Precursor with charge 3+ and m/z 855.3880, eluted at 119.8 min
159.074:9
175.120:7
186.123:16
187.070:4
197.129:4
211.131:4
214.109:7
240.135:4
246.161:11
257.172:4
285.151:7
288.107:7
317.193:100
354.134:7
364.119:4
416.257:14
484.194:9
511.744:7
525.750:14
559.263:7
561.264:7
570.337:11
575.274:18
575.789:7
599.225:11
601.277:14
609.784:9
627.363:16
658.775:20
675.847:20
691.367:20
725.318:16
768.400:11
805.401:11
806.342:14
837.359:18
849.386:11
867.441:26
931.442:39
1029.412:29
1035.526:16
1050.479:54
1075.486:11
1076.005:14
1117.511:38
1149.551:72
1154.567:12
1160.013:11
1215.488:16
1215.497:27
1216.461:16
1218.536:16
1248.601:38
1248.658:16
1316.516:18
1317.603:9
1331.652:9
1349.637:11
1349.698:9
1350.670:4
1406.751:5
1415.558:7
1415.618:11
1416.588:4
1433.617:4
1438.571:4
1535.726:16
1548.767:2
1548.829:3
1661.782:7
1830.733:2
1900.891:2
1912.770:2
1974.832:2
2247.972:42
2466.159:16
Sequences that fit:
* NVASESHEPVVVTGEGS(ph)NGM(ox)AVAAR	99%
Chemical formula: C101H167N32O42PS
Monoisotopic mass: 2563.1374 Da
Error: +1.9 ppm
Matched intensity: 66%
Precursor neutral mass: 2563.142 Da
Matched peaks:
ion	m/z
y_3+	317.19
b_11+	1149.55
b_10+	1050.48
b_22+	2247.97
y_10-H3PO4+	931.44
b_12+	1248.60
y_12-H3PO4+	1117.51
y_10+	1029.41
y_13++	658.78
y_7+	691.37
b_11++	575.27
y_13+	1316.52
y_12+	1215.49
b_7+	725.32
a_2+	186.12
y_13-H3PO4+	1218.54
b_15+	1535.73
b_10++	525.75
y_4+	416.26
y_14+	1415.62
b_23++	1160.01
y_8+	805.40
y_6-CH4SO+	570.34
precursor-H2O+++	849.39
b_22-H3PO4++	1075.49
y_14-H3PO4+	1317.60
b_5-NH3+	484.19
y_13-H3PO4++	609.78
b_13-H2O+	1331.65
y_1+	175.12
b_3+	285.15
y_12-H3PO4++	559.26
b_17-H3PO4+	1661.78
internal GE	187.07
internal PV	197.13
b_19-H2O+	1912.77

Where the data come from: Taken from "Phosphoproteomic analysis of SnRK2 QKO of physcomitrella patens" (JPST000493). The sample: organism: Physcomitrella patens. Enzyme: trypsin. Tandem mass spectra were obtained on TripleTOF 5600.